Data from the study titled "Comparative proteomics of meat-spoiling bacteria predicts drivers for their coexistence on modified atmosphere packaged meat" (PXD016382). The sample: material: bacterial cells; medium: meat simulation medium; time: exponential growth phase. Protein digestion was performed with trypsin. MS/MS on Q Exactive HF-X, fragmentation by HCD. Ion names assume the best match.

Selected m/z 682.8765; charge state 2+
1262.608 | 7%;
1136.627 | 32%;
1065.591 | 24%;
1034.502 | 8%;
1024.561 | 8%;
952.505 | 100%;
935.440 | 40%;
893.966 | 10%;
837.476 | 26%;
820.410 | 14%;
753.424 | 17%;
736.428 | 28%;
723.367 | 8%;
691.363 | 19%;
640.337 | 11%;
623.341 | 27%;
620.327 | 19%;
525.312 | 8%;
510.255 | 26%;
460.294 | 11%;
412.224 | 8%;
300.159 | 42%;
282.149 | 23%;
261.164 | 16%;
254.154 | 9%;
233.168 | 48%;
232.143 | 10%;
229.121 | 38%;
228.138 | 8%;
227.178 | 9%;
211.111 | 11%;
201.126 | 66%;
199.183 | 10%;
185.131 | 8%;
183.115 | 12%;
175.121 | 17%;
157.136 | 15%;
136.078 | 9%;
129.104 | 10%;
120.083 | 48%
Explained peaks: y1 = 175.121 | y2 = 232.143 | y4 = 510.255 | y5 = 623.341 | y6 = 736.428 | y7 = 837.476 | y8 = 952.505 | y9 = 1065.591 | y10 = 1136.627 | b2 = 229.121 | b3 = 300.159 | b2-H2O = 211.111 | b3-H2O = 282.149 | a2 = 201.126 | int. AL-CO = 157.136 | int. AL = 185.131 | int. II-CO = 199.183 | int. II = 227.178 | int. IF-CO = 233.168 | int. IF = 261.164 | imm F = 120.083
Rank 1: EVALN[Deamidated]TIIFMGR 99%
Mods: deamidation on N5; Chemical formula: C61H101N15O18S; Monoisotopic mass: 1363.7170 Da; Mass error: +15.7 ppm; Source protein: Antithrombin-III (SERPINC1, P41361); Residues: 447-458